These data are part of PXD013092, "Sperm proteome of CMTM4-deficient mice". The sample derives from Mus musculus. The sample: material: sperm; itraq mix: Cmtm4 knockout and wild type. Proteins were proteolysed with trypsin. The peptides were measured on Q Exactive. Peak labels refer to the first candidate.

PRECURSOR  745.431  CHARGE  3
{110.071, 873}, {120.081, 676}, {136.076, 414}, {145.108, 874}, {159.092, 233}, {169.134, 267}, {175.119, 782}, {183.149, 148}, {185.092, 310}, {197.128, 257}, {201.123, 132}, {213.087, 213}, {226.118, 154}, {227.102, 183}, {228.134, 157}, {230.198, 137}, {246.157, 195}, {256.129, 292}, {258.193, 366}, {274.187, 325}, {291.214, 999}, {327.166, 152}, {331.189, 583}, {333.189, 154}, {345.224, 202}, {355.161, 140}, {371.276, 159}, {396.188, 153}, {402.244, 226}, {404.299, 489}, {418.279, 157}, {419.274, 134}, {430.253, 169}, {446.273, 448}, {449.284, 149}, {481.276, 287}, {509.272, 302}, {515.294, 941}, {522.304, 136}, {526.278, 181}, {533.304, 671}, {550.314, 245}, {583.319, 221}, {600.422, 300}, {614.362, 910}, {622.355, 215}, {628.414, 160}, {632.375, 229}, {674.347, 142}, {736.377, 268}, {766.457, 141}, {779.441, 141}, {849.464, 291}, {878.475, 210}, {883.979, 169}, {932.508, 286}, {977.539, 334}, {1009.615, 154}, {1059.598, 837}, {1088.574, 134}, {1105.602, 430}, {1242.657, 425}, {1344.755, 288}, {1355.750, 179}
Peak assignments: {"145.108": "tag ion", "110.071": "H immonium", "175.119": "y1", "1105.602": "y9", "1242.657": "y10", "136.076": "Y immonium", "258.193": "b1", "977.539": "y8", "509.272": "int PPGSGI", "932.508": "y17^2", "878.475": "y7", "246.157": "y2", "1355.750": "y11", "883.979": "y16^2", "371.276": "b2", "396.188": "int PPGSG", "766.457": "b7", "230.198": "a1", "522.304": "y4", "1088.574": "y9-NH3"}
Interpretation: (itraq4)-IIPPGSGIIHQVNLEYLAR
Estimated probability: 0.99
Modifications: an iTRAQ 4-plex tag on the N-terminus | Chemical formula: C100[13C]3H168N27[15N]O27 | Share of listed intensity explained: 33% | Organism: Mus musculus | Precursor neutral mass: 2233.271 Da | Residues the ladder does not order: P4-G7, N13-E15, Y16-L17